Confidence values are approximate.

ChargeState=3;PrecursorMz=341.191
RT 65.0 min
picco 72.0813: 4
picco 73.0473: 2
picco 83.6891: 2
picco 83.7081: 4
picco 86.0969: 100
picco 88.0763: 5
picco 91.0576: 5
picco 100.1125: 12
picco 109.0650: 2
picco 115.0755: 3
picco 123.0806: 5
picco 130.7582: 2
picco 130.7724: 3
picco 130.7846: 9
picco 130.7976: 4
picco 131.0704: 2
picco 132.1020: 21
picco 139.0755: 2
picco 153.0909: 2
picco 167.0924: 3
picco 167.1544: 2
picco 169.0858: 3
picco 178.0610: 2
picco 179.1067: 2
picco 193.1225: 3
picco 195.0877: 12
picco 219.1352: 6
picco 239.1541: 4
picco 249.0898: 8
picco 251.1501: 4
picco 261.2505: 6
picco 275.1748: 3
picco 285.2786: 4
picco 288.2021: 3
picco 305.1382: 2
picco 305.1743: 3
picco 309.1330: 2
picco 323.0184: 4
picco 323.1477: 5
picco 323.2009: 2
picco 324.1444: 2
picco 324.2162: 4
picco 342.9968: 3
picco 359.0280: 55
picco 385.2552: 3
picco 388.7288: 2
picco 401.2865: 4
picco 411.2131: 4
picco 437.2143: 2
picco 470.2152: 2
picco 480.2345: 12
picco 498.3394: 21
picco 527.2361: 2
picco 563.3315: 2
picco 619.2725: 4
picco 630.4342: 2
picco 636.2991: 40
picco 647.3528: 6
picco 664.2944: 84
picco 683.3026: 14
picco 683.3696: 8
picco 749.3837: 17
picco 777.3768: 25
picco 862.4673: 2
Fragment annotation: 86.0969 -> Imm-L/I, 664.2944 -> b6, 636.2991 -> a6, 777.3768 -> b7, 132.1020 -> y1, 749.3837 -> a7, 195.0877 -> b2, 323.1477 -> int QGH, 251.1501 -> int HL, 167.0924 -> a2, 527.2361 -> b5, 470.2152 -> b4, 324.1444 -> b3-H2O
ID: GHFQGHLLL (0.99)
PTMs: none; Chemical formula: C48H72N14O11; Share of listed intensity explained: 53%; Backbone bonds with an ion: 6 of 8; Protein's organism: Homo sapiens; Observed mass: 1020.551 Da

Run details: Derived from Homo sapiens. Sample details: material: lung tumor tissue; clinical group: non-small cell lung carcinoma; extract: MHC class I immunoprecipitation (W6/32), eluted peptides. No enzymatic digestion preceded the measurement of these peptides. Source instrument: orbitrap.